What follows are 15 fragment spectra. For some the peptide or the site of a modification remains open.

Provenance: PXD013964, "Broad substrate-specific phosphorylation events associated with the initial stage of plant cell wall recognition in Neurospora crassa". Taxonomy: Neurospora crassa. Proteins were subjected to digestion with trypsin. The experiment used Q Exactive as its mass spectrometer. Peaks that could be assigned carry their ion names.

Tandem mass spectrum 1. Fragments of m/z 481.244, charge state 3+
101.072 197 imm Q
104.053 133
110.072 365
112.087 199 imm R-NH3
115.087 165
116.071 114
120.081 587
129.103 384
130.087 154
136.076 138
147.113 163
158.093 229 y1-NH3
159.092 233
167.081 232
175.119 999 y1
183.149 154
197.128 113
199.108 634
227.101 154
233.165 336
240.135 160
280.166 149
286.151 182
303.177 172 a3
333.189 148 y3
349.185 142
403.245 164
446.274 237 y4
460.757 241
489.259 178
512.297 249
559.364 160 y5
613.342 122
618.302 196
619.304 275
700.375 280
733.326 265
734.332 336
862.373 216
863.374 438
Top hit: RSSASS(+79.97)VQILASR
Reliability: low, 50%
Competing matches: RSSAS(+79.97)SVQILASR, very low, 20%; RSS(+79.97)ASSVQILASR, very low, 5%; RS(+79.97)SASSVQILASR, very low, 5%
The site of the modification is ambiguous.

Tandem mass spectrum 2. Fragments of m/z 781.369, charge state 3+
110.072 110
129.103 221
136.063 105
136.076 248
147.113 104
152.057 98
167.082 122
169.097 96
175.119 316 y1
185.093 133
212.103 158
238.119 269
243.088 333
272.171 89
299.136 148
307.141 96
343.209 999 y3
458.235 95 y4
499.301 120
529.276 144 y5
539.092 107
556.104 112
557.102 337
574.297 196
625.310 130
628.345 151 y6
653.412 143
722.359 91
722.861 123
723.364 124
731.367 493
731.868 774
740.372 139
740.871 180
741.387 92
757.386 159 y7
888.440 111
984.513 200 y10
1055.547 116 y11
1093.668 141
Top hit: SKSTSTS(+79.97)PSVSSAAGGLEVADPAR
Reliability: very low, 30%
Competing matches: S(+79.97)KSTSTSPSVSSAAGGLEVADPAR, very low, 20%; SKSTSTSPS(+79.97)VSSAAGGLEVADPAR, very low, 5%; SKSTS(+79.97)TSPSVSSAAGGLEVADPAR, very low, 5%; anything else, low, 40%
The site of the modification is ambiguous.

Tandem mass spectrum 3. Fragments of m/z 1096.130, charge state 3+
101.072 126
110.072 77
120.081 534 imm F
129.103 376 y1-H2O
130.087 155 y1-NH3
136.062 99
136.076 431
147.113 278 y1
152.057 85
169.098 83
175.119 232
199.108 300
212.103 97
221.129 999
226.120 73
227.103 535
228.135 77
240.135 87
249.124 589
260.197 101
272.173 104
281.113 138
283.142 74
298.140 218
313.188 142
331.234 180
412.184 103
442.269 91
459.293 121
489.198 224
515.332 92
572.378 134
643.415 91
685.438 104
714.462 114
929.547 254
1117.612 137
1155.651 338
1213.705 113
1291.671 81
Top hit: PKPDS(+79.97)EDEDGSFGSDKDDGMLDNTPPNAKK
Reliability: very low, 10%
Competing matches: QTTM(+15.99)MS(+79.97)NAS(+79.97)DDTAIPEFDPNSTAGILVQR, very low, 5%; QTT(+79.97)MM(+15.99)S(+79.97)NASDDTAIPEFDPNSTAGILVQR, very low, 5%; QTT(+79.97)M(+15.99)MS(+79.97)NASDDTAIPEFDPNSTAGILVQR, very low, 5%; anything else, medium, 75%

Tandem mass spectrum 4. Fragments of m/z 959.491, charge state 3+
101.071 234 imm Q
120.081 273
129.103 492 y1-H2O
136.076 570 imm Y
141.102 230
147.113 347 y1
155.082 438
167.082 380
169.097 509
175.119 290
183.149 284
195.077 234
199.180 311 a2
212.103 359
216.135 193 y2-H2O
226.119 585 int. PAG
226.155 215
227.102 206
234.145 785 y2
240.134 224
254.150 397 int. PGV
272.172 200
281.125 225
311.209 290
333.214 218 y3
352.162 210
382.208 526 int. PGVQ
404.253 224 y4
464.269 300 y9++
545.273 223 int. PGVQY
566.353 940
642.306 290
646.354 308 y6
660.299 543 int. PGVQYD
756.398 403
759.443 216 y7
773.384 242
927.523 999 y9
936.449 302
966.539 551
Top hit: LLPGVQYDIYPAGIAS(+79.97)PNPALNQAVSK
Reliability: fairly high, 85%
Competing matches: anything else, very low, 15%

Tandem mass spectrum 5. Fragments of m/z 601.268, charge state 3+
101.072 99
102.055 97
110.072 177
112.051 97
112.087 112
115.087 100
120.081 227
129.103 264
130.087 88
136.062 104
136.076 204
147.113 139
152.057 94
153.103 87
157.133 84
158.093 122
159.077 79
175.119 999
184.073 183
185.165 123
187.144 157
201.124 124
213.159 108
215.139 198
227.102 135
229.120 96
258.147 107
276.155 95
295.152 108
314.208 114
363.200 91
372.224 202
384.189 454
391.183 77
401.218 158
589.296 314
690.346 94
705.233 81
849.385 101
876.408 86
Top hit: no reliable match

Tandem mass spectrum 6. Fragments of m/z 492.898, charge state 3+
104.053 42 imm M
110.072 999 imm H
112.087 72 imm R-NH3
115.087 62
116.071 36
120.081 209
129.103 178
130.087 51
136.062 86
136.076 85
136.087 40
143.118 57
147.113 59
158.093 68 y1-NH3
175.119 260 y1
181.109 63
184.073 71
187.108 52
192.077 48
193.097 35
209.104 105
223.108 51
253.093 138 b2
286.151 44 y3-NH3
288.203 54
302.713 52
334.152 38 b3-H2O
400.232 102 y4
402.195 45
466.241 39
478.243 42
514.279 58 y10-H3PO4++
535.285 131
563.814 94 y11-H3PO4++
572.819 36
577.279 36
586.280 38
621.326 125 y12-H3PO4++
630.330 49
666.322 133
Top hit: HDVAMSRLS(+79.97)PAGR
Reliability: medium, 80%
Competing matches: HDVAMS(+79.97)RLSPAGR, very low, 10%
The site of the modification is ambiguous.

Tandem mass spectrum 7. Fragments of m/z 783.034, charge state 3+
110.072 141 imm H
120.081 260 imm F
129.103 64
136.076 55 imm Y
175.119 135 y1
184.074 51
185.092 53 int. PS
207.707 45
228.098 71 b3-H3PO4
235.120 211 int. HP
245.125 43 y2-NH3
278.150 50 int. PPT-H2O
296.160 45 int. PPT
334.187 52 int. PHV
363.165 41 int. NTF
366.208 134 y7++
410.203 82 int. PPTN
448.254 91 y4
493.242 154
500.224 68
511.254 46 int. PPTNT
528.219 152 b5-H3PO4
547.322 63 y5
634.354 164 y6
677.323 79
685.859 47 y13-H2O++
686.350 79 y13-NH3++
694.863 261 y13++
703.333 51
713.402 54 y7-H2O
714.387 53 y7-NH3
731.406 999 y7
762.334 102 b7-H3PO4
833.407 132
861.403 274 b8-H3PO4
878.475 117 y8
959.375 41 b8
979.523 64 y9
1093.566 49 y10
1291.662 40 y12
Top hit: S(+79.97)ASYHPHVPPTNTFPSVSVSR
Reliability: low, 50%
Competing matches: SAS(+79.97)YHPHVPPTNTFPSVSVSR, low, 50%
The site of the modification is ambiguous.

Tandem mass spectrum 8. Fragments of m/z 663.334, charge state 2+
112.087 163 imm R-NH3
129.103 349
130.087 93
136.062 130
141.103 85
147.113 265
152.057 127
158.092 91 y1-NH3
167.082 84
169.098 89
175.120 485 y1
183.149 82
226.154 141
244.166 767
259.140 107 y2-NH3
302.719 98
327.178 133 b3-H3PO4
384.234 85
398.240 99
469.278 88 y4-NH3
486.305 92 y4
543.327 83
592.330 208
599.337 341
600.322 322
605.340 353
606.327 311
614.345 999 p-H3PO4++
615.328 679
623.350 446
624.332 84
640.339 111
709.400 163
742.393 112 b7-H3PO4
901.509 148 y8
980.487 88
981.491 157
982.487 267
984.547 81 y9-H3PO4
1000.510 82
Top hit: RST(+79.97)SSQLPITR
Reliability: medium, 70%
Competing matches: RS(+79.97)TSSQLPITR, very low, 15%; anything else, very low, 15%
The site of the modification is ambiguous.

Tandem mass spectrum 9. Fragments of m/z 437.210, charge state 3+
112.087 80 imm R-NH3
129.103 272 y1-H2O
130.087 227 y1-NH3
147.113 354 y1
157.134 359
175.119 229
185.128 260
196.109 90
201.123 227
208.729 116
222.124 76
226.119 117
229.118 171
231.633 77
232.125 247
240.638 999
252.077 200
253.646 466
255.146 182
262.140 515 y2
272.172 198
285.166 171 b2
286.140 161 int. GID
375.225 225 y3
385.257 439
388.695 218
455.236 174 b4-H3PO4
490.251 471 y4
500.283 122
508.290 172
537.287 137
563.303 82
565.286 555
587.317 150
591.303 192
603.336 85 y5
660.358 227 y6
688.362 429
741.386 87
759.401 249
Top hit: RQTS(+79.97)PGIDLDK
Reliability: medium, 75%
Competing matches: RQT(+79.97)SPGIDLDK, very low, 25%
The site of the modification is ambiguous.

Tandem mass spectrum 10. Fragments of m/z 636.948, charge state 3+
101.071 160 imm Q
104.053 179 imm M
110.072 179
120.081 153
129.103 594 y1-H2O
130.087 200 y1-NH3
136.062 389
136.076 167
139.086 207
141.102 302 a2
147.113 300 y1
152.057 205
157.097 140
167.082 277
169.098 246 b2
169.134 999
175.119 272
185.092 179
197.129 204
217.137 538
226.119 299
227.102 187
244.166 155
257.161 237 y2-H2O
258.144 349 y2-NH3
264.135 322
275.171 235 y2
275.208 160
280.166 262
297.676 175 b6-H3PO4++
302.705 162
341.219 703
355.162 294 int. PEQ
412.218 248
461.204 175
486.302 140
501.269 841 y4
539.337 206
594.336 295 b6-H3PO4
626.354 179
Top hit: PATRVS(+79.97)PC(+57.02)VNMDPEQK
Reliability: fairly high, 85%
Competing matches: PAT(+79.97)RVSPC(+57.02)VNMDPEQK, very low, 5%
The site of the modification is ambiguous.

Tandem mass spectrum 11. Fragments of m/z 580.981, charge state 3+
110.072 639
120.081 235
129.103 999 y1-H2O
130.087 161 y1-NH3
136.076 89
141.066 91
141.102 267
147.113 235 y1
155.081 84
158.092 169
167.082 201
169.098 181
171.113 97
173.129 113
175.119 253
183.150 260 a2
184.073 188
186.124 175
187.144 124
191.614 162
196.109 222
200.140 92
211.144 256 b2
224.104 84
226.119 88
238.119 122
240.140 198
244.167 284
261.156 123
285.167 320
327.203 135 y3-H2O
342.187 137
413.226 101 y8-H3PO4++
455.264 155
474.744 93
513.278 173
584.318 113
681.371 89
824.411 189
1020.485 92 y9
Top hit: LPAPTKIPIS(+79.97)PNSPTK
Reliability: medium, 75%
Competing matches: LPAPTKIPISPNS(+79.97)PTK, very low, 10%
The site of the modification is ambiguous.

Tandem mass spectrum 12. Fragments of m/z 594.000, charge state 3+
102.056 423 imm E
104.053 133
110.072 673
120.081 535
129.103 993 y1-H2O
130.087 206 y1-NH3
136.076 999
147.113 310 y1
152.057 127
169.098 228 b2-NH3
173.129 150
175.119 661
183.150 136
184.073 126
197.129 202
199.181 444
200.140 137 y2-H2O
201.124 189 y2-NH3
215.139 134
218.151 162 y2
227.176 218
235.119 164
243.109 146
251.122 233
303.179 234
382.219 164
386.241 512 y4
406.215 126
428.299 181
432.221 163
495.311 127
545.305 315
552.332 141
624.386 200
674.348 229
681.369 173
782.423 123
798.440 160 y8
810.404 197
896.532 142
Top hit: KGELPVVSATPSLDPAAK
Reliability: low, 60%
Competing matches: anything else, low, 40%

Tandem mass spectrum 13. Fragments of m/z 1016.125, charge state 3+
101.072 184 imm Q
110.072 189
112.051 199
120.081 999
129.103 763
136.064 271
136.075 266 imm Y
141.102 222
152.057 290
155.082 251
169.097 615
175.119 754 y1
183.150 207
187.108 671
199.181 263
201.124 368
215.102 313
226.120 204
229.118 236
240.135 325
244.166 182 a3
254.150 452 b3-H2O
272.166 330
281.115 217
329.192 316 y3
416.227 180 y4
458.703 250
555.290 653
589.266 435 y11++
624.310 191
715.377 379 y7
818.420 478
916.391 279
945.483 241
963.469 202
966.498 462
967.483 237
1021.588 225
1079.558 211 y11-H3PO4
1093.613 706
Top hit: ASLVDC(+57.02)IC(+57.02)TGYQELATSPPTS(+79.97)PTTSPGR
Reliability: low, 50%
Competing matches: ASLVDC(+57.02)IC(+57.02)TGYQELATSPPT(+79.97)SPTTSPGR, very low, 5%; anything else, low, 45%
The site of the modification is ambiguous.

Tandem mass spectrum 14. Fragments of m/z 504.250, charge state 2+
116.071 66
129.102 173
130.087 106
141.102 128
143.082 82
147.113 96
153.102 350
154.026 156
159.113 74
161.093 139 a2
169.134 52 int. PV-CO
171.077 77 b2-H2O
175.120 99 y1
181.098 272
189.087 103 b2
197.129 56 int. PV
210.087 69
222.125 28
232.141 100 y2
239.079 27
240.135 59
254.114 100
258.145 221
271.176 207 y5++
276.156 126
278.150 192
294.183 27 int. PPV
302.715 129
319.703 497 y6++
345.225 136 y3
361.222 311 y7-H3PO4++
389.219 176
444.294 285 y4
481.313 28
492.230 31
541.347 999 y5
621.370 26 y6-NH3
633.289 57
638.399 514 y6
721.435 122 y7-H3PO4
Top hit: TST(+79.97)PPVIGR
Reliability: high, 99%

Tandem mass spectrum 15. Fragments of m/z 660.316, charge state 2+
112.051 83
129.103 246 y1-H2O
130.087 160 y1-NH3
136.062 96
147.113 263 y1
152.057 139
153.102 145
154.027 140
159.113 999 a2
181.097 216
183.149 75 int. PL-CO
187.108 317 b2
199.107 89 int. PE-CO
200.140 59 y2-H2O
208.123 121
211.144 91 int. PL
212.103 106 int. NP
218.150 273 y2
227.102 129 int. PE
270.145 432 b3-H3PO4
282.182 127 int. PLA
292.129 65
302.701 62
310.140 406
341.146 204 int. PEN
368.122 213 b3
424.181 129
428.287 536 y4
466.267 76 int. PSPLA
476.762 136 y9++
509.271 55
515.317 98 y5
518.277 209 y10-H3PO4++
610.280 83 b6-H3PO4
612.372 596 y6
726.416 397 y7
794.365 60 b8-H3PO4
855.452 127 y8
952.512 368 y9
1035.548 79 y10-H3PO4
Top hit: SVT(+79.97)PENPSPLAK
Reliability: high, 99%